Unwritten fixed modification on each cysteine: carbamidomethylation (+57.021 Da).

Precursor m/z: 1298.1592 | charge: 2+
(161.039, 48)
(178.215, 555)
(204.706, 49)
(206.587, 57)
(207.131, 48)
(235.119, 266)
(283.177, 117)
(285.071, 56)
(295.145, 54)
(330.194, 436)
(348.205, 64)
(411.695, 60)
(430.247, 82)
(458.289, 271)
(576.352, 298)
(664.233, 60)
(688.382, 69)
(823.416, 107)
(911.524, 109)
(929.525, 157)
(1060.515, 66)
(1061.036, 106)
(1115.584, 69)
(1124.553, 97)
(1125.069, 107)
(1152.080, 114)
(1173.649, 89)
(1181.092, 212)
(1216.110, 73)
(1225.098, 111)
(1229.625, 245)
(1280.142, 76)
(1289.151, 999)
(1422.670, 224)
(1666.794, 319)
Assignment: HPLKPDIQPFPQSASESCPGKFK
Probability correct: 90%
Molecular formula: C117H179N31O34S
Monoisotopic mass: 2594.2951 Da
Mass error: +3.4 ppm
Share of listed intensity explained: 75%
Cleavages seen: 10 of 22
Observed mass: 2594.304 Da
Stretches of unproven order: P5-D6, I7-Q8, P9-F10, P11-E16, S17-C18, P19-F22
Annotated peaks: 576.352 [y5], 823.416 [y7], 1422.670 [y13], 1666.794 [y15], 1060.515 [y19(2+)], 1124.553 [y20(2+)], 1181.092 [y21(2+)], 1229.625 [y22(2+)], 235.119 [b2], 348.205 [b3], 688.382 [b6], 929.525 [b8], 1173.649 [b10], 1225.098 [b22(2+)], 330.194 [b3-18], 458.289 [b4-18], 911.524 [b8-18], 1216.110 [b22-18(2+)], 1289.151 [prec-18(2+)], 283.177 [int(PGK)], 430.247 [int(PGKF)]

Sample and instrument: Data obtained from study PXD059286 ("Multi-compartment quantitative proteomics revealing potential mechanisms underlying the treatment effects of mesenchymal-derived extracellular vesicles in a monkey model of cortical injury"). The sample under study is from Macaca mulatta. Conditions of this sample: material: depleted plasma; health: cortical injury of primary motor cortex; time: 14 days after injury (before second infusion). Proteolysis was carried out with trypsin. Mass spectrometer: Orbitrap Fusion Lumos. Fragmentation method: HCD.